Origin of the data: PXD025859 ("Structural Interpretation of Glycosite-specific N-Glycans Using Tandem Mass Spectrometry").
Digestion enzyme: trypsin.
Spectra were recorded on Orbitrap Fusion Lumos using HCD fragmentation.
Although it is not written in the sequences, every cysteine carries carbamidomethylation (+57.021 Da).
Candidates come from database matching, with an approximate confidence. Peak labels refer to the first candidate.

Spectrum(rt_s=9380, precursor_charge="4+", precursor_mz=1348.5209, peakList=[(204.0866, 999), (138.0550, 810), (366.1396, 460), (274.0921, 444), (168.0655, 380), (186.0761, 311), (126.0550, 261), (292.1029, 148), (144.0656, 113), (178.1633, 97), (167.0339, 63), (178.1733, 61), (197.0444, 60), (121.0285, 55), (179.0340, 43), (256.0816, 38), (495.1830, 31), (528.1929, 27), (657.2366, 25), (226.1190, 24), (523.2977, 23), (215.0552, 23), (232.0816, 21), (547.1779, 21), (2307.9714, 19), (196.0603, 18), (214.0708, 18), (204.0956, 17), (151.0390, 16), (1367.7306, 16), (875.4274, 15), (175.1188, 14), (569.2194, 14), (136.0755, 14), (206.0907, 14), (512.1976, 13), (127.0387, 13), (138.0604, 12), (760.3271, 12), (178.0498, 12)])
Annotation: none
Suggested sequence: unassigned
Neutral mass: 5390.054 Da